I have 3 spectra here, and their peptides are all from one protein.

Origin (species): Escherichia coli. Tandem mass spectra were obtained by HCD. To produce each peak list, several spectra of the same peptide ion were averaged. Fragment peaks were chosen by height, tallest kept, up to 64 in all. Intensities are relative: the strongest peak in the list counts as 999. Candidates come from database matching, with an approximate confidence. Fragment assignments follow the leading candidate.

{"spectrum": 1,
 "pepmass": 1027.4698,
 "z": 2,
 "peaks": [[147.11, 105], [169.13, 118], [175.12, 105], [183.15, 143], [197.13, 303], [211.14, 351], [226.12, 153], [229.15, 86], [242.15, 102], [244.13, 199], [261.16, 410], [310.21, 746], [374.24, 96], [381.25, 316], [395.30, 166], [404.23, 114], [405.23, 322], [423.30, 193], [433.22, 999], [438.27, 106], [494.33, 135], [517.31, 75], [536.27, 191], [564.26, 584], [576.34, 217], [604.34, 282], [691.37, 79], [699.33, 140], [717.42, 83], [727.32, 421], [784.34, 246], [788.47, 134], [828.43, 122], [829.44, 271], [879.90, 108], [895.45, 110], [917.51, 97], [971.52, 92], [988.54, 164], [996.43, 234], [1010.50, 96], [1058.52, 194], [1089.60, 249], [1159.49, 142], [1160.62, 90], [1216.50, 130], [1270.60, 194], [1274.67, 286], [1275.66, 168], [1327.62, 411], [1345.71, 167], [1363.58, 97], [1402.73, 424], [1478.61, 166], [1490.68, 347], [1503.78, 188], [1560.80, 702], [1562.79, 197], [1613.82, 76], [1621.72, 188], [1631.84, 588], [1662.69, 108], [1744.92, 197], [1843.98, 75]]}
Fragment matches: 147.11 -> y1 | 244.13 -> y2-17 | 261.16 -> y2 | 374.24 -> y3 | 405.23 -> a4 | 433.22 -> b4 | 536.27 -> a5 | 564.26 -> b5 | 576.34 -> y5 | 691.37 -> y6 | 699.33 -> a6 | 727.32 -> b6 | 784.34 -> b7 | 879.90 -> y15^2 | 895.45 -> y8 | 996.43 -> b9 | 1058.52 -> y9 | 1159.49 -> b10 | 1270.60 -> y11 | 1327.62 -> y12 | 1363.58 -> b12 | 1478.61 -> b13 | 1490.68 -> y13 | 1621.72 -> y14 | 1662.69 -> b15-18
Leading candidate: E[Glu->pyro-Glu]AIHMYGPDYGFDTTINK (confidence 0.99)

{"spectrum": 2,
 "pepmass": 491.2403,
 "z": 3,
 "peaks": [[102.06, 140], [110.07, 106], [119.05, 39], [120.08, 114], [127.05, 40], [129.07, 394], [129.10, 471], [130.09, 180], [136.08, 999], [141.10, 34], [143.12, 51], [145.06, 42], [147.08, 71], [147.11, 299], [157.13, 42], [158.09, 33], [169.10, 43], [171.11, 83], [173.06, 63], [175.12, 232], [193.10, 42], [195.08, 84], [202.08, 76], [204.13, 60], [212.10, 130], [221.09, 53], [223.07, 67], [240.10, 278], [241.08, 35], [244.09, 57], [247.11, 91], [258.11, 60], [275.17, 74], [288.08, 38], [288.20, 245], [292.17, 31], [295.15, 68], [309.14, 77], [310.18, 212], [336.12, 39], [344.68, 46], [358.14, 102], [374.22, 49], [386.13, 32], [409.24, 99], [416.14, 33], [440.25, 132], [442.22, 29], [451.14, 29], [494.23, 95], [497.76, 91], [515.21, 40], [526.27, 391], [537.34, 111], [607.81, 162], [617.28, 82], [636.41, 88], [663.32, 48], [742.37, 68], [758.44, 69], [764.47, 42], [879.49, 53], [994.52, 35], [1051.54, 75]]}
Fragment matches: 102.06 -> a1 | 129.10 -> y1-18 | 130.09 -> y1-17 | 136.08 -> imm Y | 145.06 -> internal GD-28 | 147.08 -> y2-17^2 | 147.11 -> y1 | 173.06 -> internal GD | 193.10 -> internal YG-28 | 221.09 -> internal YG | 240.10 -> b2-18 | 241.08 -> b2-17 | 244.09 -> internal DQ | 258.11 -> b2 | 288.08 -> internal GDD | 292.17 -> y2-18 | 310.18 -> y2 | 336.12 -> internal YGD | 374.22 -> y6-17^2 | 409.24 -> y3 | 416.14 -> internal GDDQ | 440.25 -> y7^2 | 451.14 -> internal YGDD | 497.76 -> y8^2 | 526.27 -> y9^2 | 537.34 -> y4 | 607.81 -> y10^2 | 636.41 -> y5 | 764.47 -> y6 | 879.49 -> y7 | 994.52 -> y8 | 1051.54 -> y9
Leading candidate: EQYGDDQVKVYK (confidence 0.99)

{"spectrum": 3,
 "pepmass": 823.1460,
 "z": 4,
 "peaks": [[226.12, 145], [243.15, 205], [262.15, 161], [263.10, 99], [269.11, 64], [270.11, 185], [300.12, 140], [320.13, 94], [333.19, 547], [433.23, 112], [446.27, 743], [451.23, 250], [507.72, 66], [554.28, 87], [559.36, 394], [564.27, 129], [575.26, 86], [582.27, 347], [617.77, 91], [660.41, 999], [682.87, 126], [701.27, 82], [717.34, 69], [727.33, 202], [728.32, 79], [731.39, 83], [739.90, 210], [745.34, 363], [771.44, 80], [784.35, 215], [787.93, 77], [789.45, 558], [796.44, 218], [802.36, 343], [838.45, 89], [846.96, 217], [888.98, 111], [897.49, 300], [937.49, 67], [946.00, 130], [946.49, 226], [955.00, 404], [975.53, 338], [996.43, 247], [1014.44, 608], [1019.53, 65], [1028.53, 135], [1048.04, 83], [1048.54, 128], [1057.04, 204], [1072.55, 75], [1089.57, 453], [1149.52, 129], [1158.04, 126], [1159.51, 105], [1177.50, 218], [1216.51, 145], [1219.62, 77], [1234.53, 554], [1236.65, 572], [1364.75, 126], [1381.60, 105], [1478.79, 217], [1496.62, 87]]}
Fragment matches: 226.12 -> b4^2 | 243.15 -> internal NK | 262.15 -> y2 | 263.10 -> internal FD | 269.11 -> internal HM | 270.11 -> internal GPD | 320.13 -> internal GFD | 333.19 -> y3 | 446.27 -> y4 | 451.23 -> b4 | 507.72 -> b9^2 | 554.28 -> a5 | 559.36 -> y5 | 564.27 -> b5-18 | 582.27 -> b5 | 617.77 -> b11^2 | 660.41 -> y6 | 682.87 -> y11^2 | 717.34 -> a6 | 727.33 -> b6-18 | 728.32 -> b6-18 13C | 731.39 -> y12-17^2 | 739.90 -> y12^2 | 745.34 -> b6 | 771.44 -> y7-18 | 784.35 -> b7-18 | 787.93 -> y13-17^2 | 789.45 -> y7 | 796.44 -> y13^2 | 802.36 -> b7 | 838.45 -> y14-17^2 | 846.96 -> y14^2 | 888.98 -> y15-17^2 | 897.49 -> y15^2 | 946.00 -> y16-18^2 | 946.49 -> y16-17^2 | 955.00 -> y16^2 | 975.53 -> y8 | 996.43 -> b9-18 | 1014.44 -> b9 | 1019.53 -> y17-18^2 | 1028.53 -> y17^2 | 1048.04 -> y18-18^2 | 1048.54 -> y18-17^2 | 1057.04 -> y18^2 | 1072.55 -> y9-17 | 1089.57 -> y9 | 1149.52 -> b20-17^2 | 1158.04 -> b20^2 | 1177.50 -> b10 | 1216.51 -> b11-18 | 1219.62 -> y10-17 | 1234.53 -> b11 | 1236.65 -> y10 | 1364.75 -> y11 | 1381.60 -> b12 | 1478.79 -> y12 | 1496.62 -> b13
Leading candidate: EAIHMYGPDYGFDTTINKFNWETLIASR (confidence 0.99)

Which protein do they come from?
Glutathione reductase (gor, P06715).

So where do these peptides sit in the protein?
EAIHMYGPDYGFDTTINK (61-78), EAIHMYGPDYGFDTTINKFNWETLIASR (61-88), EQYGDDQVKVYK (361-372).

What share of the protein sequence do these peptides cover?
The peptides cover 40 of the 450 residues, i.e. 9%.